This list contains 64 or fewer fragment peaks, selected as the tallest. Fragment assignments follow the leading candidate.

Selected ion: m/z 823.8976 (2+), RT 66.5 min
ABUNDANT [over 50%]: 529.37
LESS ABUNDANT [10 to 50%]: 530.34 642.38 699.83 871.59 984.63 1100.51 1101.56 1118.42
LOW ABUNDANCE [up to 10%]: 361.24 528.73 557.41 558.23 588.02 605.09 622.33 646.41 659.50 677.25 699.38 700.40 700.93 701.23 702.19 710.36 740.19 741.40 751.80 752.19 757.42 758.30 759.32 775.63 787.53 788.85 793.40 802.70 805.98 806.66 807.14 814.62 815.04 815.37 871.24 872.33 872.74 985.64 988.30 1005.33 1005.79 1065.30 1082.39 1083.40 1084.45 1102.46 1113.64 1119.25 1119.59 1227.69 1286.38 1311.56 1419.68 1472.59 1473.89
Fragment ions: [(361.24, "y3 +SVR"), (529.37, "y5 +PA"), (642.38, "y6 +L"), (757.42, "y7 +D"), (871.59, "y8 +N"), (984.63, "y9 +L"), (1113.64, "y10 +E"), (557.41, "y10^2"), (1227.69, "y11 +N"), (1005.33, "b10"), (1118.42, "b11 +L"), (1472.59, "b15"), (646.41, "b7-17"), (759.32, "b8-17"), (872.33, "b9-18"), (1100.51, "b11-18"), (1101.56, "b11-17"), (815.04, "parent-18^2"), (530.34, "y5 isotope"), (985.64, "y9 isotope"), (1102.46, "b11-17 isotope"), (1119.25, "b11 isotope")]
Hits:
1. GSTSSNELNDLPASVR, 99%
Mods: none; Precursor error: -6.1 ppm; Intensity explained: 62%; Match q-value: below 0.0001

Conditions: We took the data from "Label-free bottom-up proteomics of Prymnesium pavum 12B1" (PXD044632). The sample was sourced from Prymnesium parvum. Experimental condition: strain: 12B1; material: lyophilized cell pellet; extract: tryptic peptides (urea/SDS lysate). Peptides were produced with trypsin as the protease. The peptide ions were fragmented by CID; the mass spectrometer was Orbitrap Fusion. Fragment tolerance: 0.5 m/z.